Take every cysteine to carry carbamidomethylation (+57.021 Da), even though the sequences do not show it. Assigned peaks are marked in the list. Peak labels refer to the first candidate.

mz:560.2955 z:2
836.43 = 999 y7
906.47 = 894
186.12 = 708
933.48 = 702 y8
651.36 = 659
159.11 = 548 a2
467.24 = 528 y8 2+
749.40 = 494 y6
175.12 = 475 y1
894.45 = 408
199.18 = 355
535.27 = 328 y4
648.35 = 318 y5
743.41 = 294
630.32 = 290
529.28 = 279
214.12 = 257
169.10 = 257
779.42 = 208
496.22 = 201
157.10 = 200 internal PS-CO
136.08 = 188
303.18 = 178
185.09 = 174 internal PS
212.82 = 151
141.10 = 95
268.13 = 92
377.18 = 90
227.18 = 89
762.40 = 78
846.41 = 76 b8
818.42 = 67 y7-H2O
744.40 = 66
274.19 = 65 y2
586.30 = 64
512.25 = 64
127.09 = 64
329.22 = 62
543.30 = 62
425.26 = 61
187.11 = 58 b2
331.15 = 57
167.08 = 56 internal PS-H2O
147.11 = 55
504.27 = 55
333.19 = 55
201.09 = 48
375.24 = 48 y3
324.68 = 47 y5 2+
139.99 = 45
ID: SVPSTICTVR (prob. 0.99)
PTMs: only the fixed ones; Molecular formula: C46H82N14O16S; Monoisotopic mass: 1118.5754 Da; Explained intensity: 44%; Bonds covered: 8 of 9; Species: Brucella abortus; Measured neutral mass: 1118.576 Da; Order not shown by the fragments: S1-V2

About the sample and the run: Source species: Brucella abortus. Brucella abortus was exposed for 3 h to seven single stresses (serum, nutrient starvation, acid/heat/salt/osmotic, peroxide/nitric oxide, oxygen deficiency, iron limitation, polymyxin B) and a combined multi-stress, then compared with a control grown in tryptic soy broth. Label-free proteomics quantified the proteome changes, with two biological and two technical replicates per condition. Recorded for this sample: strain: 104-M; material: cells. For digestion, trypsin was used. Run on Q Exactive.